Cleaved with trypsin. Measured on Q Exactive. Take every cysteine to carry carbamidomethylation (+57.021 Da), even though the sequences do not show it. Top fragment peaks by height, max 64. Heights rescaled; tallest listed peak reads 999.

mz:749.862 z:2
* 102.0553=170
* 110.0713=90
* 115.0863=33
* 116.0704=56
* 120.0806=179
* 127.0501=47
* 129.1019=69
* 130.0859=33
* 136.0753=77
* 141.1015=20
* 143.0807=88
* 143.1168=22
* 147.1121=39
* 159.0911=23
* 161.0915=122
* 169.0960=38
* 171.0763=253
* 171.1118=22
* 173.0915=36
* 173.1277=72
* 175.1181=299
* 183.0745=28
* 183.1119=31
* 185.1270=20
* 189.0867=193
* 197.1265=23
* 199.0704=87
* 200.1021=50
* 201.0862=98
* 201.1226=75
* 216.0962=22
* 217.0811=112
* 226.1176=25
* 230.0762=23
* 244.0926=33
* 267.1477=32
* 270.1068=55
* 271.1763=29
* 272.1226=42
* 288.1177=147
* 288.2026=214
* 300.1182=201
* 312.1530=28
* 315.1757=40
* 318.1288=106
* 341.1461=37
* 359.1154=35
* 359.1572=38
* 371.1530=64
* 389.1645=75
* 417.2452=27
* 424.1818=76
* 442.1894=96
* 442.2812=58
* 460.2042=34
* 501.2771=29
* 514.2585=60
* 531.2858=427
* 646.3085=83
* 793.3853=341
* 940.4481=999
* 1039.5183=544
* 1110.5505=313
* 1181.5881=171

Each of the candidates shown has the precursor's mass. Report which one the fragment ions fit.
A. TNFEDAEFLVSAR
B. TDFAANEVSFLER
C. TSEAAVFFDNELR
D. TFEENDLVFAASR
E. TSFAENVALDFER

Choice C (TSEAAVFFDNELR).

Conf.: confident
Peak labels: 940.45: y7, 1039.52: y8, 531.29: y4, 793.39: y6, 1110.55: y9, 175.12: y1, 171.08: b2-H2O, 288.20: y2, 300.12: b3-H2O, 189.09: b2, 120.08: imm. F, 1181.59: y10, 102.06: imm. E, 288.12: int. SEA, 161.09: a2, 217.08: int. SE, 318.13: b3, 201.09: int. EA, 442.19: b5-H2O, 143.08: int. AA, 199.07: int. SE-H2O, 646.31: y5, 389.16: b4, 371.15: b4-H2O, 514.26: y4-NH3, 270.11: int. SEA-H2O, 272.12: int. EAA, 359.16: int. SEAA, 173.09: int. EA-CO, 359.12: int. DNE, 460.20: b5, 115.09: int. AA-CO, 244.09: int. NE, 271.18: y2-NH3, 183.07: int. EA-H2O, 417.25: y3, 230.08: int. DN, 143.12: int. AV-CO, 216.10: int. NE-CO, 171.11: int. AV